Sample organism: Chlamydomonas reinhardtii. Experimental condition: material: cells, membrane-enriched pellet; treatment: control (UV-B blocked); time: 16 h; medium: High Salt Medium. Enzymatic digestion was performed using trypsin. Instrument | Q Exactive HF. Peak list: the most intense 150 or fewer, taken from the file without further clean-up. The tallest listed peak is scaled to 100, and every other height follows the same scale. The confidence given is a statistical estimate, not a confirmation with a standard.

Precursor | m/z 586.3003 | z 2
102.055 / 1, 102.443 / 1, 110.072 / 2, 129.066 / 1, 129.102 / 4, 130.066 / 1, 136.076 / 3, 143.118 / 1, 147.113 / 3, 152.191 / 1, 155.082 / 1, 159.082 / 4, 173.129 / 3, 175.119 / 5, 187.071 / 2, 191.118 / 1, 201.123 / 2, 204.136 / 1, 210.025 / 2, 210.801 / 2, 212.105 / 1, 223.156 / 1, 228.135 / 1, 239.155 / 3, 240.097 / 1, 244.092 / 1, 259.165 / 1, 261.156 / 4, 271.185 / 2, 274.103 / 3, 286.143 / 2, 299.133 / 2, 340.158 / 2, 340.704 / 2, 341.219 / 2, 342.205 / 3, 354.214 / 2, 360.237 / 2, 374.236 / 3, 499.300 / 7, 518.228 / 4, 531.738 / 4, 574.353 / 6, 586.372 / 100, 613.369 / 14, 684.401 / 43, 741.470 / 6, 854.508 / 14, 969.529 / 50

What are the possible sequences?
* (pyro)-QAGETQSLLGGK (high)

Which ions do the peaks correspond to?
147.11	y1
204.14	y2
261.16	y3
374.24	y4
574.35	y6
240.10	b3
129.10	y1-H2O
684.40	y7-H2O
155.08	a2
212.11	a3
228.14	int LGG
341.22	int LLGG
102.06	Imm-E

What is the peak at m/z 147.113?
The identity of the m/z 147.113 peak is y1: the last residue (K), charge 1+.

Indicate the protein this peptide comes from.
NADP-dependent oxidoreductase domain-containing protein (CHLRE_17g730700v5, A0A2K3CQY2), residues 182 to 193.

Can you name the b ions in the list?
b3.